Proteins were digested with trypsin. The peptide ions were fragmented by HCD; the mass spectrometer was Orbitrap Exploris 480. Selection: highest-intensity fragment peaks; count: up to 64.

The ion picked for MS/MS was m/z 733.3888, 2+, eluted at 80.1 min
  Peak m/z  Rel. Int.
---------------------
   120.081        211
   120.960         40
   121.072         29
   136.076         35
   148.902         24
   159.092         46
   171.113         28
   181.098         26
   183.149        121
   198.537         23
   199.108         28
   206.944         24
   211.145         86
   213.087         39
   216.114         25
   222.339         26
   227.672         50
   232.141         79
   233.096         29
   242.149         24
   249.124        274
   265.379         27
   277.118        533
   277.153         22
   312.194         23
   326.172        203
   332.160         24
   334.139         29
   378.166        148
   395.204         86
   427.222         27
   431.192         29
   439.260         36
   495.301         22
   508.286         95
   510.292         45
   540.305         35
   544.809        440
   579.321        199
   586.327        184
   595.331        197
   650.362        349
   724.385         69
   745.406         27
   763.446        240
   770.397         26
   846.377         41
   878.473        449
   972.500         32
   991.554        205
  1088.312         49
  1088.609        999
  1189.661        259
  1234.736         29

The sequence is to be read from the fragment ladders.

The 2+ precursor at m/z 733.3888 corresponds to a neutral mass of 1464.763 Da.

For the y series, read from the C-terminus and start from water plus a proton (19.018):
y2 232.141: +213.123 = a gap that may be G + R, or N + V (this step gives no order)
y3 395.204: +163.063 = Y
y4 508.286: +113.082 = L/I
y5 579.321: +71.035 = A
y6 650.362: +71.041 = A
y7 763.446: +113.084 = L/I
y8 878.473: +115.027 = D
y9 991.554: +113.081 = L/I
y10 1088.609: +97.055 = P
y11 1189.661: +101.052 = T
From the last y ion to the whole peptide (MH+): 276.11 = a gap that may be E + F (this step gives no order)

Starting from a proton (1.007), the b series reads from the N-terminus:
b2 277.118: +276.111 = a gap that may be E + F (this step gives no order)
b3 378.166: +101.048 = T

Together the steps give <276.111>TPLDLAALY<213.123>, with each open stretch written as its mass. Leu and Ile weigh the same, so both are written L.

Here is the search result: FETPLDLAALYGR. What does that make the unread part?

Gap 276.111 -> FE (276.111)
Gap 213.123 -> GR (213.123)
The peptide's calculated mass is 1464.761 Da.

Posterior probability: 99%
Peak assignments:
* 120.081 = immonium F
* 136.076 = immonium Y
* 171.113 = int(TP-CO)
* 181.098 = int(TP-H2O)
* 183.149 = int(PL-CO)
* 199.108 = int(TP)
* 211.145 = int(PL)
* 232.141 = y2
* 249.124 = a2
* 277.118 = b2
* 277.153 = int(LY)
* 312.194 = int(TPL)
* 326.172 = int(PLD)
* 378.166 = b3
* 395.204 = y3
* 427.222 = int(TPLD)
* 508.286 = y4
* 510.292 = int(PLDLA)
* 544.809 = y10++
* 579.321 = y5
* 586.327 = y11-H2O++
* 595.331 = y11++
* 650.362 = y6
* 724.385 = precursor-H2O++
* 763.446 = y7
* 878.473 = y8
* 991.554 = y9
* 1088.609 = y10
* 1189.661 = y11